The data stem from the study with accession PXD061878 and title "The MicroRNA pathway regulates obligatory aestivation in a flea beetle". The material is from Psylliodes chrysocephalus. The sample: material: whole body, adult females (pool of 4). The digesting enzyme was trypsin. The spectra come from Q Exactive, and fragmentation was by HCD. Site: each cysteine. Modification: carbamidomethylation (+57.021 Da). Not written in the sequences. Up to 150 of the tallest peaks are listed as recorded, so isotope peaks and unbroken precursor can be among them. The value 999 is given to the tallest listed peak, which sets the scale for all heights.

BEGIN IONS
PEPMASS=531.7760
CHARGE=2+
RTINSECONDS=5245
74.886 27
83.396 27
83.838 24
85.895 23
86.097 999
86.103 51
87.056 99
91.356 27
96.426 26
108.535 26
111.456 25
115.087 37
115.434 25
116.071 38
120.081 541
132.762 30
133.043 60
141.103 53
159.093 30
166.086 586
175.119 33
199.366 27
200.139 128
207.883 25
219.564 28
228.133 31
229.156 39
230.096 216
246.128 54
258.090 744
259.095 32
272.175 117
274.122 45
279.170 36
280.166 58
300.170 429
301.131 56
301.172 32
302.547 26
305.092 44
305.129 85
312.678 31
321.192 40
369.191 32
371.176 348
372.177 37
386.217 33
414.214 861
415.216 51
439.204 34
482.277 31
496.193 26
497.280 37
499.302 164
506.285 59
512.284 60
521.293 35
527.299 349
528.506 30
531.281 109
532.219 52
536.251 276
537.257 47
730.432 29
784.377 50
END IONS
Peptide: LWNIPCIF (firm, 99%)
PTMs: only the fixed ones; Share of listed intensity explained: 82%; Backbone bonds with an ion: 6 of 7; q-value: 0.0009; Protein: Pyruvate dehydrogenase E1 component subunit alpha (PSYICH_LOCUS2013, A0A9P0CGI7); Measured neutral mass: 1061.537 Da; Termini: one end was not made by the enzyme; Order taken from the database: L1-W2
Assignments: imm L/I at 86.097, imm N at 87.056, imm F at 120.081, imm C(cam) at 133.043, imm W at 159.093, y1 at 166.086, internal NI-CO at 200.139, internal NI at 228.133, internal PC-CO at 230.096, internal CI-CO at 246.128, internal PC at 258.090, internal PC iso1 at 259.095, a2 at 272.175, internal CI at 274.122, y2 at 279.170, b2 at 300.170, internal WN at 301.131, b2 iso1 at 301.172, internal IPC at 371.176, internal IPC iso1 at 372.177, a3 at 386.217, b3 at 414.214, b3 iso1 at 415.216, y3 at 439.204, a4 at 499.302, b4 at 527.299, y4 at 536.251, y4 iso1 at 537.257, b6 at 784.377